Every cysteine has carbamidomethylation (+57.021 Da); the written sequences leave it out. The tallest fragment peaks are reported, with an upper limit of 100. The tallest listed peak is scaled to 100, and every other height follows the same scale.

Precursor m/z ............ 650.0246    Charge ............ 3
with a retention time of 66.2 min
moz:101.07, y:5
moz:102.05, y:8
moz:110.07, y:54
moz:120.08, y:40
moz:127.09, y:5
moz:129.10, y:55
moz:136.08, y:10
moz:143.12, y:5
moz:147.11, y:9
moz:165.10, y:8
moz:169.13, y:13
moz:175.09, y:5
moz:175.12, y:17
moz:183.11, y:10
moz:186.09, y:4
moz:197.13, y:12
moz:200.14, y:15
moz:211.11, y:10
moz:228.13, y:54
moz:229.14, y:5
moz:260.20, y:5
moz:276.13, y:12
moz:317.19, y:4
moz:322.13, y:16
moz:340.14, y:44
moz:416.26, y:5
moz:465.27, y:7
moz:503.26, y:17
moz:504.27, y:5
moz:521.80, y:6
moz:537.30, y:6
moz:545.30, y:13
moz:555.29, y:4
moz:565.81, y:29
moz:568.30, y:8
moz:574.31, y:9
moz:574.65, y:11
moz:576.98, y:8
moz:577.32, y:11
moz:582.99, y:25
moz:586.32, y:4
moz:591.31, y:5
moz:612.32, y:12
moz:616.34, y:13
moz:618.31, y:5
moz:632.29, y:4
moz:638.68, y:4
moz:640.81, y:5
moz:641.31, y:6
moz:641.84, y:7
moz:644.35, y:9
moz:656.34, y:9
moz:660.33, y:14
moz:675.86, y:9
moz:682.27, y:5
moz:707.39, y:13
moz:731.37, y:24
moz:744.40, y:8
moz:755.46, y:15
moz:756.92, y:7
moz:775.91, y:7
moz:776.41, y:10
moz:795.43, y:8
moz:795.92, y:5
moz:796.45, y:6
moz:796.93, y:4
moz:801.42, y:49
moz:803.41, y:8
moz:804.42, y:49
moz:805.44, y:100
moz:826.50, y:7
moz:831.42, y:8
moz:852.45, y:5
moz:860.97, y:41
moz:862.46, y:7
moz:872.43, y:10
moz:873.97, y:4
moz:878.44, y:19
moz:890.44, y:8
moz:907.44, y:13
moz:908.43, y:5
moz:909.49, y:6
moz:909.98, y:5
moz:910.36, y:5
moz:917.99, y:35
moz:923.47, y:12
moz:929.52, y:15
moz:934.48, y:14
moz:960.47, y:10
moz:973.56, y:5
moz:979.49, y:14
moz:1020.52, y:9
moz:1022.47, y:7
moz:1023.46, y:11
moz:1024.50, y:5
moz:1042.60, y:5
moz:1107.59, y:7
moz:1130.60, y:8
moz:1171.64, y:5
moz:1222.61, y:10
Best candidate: INLGSIKDKTFADELQR
ID confidence: near certain, 99%
Also possible: -
Mods: none; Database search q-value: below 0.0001; Neutral mass: 1947.052 Da; Residues the ladder does not order: S5-I6, D8-K9, L15-Q16
Fragment matches: 101.07 (imm Q), 102.05 (imm E), 120.08 (imm F), 175.12 (y1), 200.14 (a2), 211.11 (b2-NH3), 228.13 (b2), 416.26 (y3), 545.30 (y4), 574.31 (y15+++), 574.65 (y15+++ isotope), 612.32 (y16+++), 644.35 (prec-NH3+++), 660.33 (y5), 675.86 (y11++), 731.37 (y6), 775.91 (y13++), 776.41 (y13++ isotope), 804.42 (y14++), 852.45 (y15-NH3++), 860.97 (y15++), 878.44 (y7), 917.99 (y16++), 979.49 (y8), 1222.61 (y10)
Probably mixed in: AMHPVLEELKGQIGEAAR/3 at m/z 650.35, with 317.19 (y3), 340.14 (b3), 503.26 (y5), 616.34 (y6), 744.40 (y7), 801.42 (y8), 907.44 (b8), 929.52 (y9), 1020.52 (b9), 1042.60 (y10), 1171.64 (y11)

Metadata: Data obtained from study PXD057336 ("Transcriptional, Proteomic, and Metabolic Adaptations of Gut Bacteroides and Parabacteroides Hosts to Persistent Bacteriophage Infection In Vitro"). The study asks how gut Bacteroides and Parabacteroides hosts adapt to persistent phage infection (crAss-like and other phages), allowing phage and host to coexist. Four phage-host pairs were serially co-cultured with phage, or without phage as controls, for 5 days in FAB medium, with 4 biological replicates each. Cell pellets and culture supernatants were collected at mid-log phase on day 5 for proteomics. For digestion, trypsin was used. Instrument: Orbitrap Exploris 480; fragmentation: HCD.